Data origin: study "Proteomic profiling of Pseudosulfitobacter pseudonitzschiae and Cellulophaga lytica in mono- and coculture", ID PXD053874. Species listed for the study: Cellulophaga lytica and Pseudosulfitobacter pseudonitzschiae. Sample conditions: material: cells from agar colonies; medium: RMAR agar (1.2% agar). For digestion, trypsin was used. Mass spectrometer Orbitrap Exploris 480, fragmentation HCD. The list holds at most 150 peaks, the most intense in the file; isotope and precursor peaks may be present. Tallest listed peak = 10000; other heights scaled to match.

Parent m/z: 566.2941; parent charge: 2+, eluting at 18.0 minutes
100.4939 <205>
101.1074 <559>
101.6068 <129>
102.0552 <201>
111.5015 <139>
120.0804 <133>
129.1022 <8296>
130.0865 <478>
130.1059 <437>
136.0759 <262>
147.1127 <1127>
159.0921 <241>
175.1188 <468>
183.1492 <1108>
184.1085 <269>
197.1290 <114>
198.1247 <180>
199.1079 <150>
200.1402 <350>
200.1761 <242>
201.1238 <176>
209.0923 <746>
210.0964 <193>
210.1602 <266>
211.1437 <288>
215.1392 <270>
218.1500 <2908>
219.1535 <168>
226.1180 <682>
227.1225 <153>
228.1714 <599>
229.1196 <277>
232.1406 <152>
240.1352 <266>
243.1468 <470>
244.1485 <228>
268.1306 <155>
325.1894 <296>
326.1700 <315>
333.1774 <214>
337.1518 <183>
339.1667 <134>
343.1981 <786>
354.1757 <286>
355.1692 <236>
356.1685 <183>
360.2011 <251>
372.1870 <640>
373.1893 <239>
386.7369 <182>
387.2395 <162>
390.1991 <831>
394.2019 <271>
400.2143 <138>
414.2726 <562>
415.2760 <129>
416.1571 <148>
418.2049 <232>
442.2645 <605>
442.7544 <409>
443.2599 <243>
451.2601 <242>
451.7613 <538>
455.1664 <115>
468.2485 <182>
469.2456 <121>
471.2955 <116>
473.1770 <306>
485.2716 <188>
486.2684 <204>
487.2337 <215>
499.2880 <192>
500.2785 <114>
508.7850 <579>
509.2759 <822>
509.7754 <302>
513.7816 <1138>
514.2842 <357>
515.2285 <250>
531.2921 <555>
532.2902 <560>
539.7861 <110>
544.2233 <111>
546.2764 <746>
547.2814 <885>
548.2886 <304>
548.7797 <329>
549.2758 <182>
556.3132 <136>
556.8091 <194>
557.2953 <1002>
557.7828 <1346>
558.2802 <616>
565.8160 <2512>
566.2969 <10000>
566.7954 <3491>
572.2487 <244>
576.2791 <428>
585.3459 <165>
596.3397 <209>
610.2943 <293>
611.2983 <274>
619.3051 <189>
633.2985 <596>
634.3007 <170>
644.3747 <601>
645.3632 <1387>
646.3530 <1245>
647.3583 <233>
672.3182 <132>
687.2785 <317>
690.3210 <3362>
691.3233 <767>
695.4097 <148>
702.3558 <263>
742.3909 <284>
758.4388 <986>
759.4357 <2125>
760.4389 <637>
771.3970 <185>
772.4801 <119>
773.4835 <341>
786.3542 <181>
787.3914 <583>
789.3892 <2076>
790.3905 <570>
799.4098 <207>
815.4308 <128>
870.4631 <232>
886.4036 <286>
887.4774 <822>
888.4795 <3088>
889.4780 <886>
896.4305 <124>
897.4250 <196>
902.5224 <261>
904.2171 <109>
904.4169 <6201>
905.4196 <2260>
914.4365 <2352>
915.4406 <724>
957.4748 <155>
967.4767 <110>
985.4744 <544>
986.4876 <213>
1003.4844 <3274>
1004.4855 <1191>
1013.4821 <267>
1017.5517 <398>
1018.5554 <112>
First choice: KVDVGGWGDAK
Confidence in the match: secure, 99%
Modified residues: none | Elemental formula: C50H78N14O16 | Precursor error: +1.4 ppm | Explained intensity: 61% | Protein match: Inorganic pyrophosphatase (ppa, F0RD79) | Observed mass: 1130.574 Da | Stretches of unproven order: none
Assigned peaks:
ion	m/z
a(1)	101.1074
y(1)-H2O	129.1022
y(1)-NH3	130.0865
y(1)-H2O+i	130.1059
y(1)	147.1127
imm W	159.0921
y(2)-H2O	200.1402
a(2)	200.1761
y(2)-NH3	201.1238
b(2)-H2O	210.1602
b(2)-NH3	211.1437
y(2)	218.1500
y(2)+i	219.1535
b(2)	228.1714
b(3)-H2O	325.1894
b(3)-NH3	326.1700
y(3)	333.1774
y(7)-NH3²⁺	337.1518
b(3)	343.1981
y(4)-H2O	372.1870
y(4)-H2O+i	373.1893
y(4)	390.1991
a(4)	414.2726
a(4)+i	415.2760
internal GWGD	416.1571
b(4)	442.2645
a(5)	471.2955
b(5)	499.2880
b(6)	556.3132
precursor-NH3²⁺	557.7828
precursor-NH3²⁺+i	558.2802
precursor²⁺	566.2969
precursor²⁺+i	566.7954
y(5)	576.2791
y(6)	633.2985
y(6)+i	634.3007
y(7)	690.3210
y(7)+i	691.3233
b(7)	742.3909
y(8)	789.3892
y(8)+i	790.3905
b(8)	799.4098
y(9)-H2O	886.4036
b(9)-H2O	896.4305
y(9)	904.4169
y(9)+i	905.4196
b(9)	914.4365
b(9)+i	915.4406
a(10)	957.4748
b(10)	985.4744
y(10)	1003.4844
y(10)+i	1004.4855
Probable second peptide in the scan: NKELVWQGR/2 at m/z 565.31, with y(1) 175.1188, y(2) 232.1406, b(2) 243.1468, y(3) 360.2011, b(4) 485.2716, y(4) 546.2764, y(7) 887.4774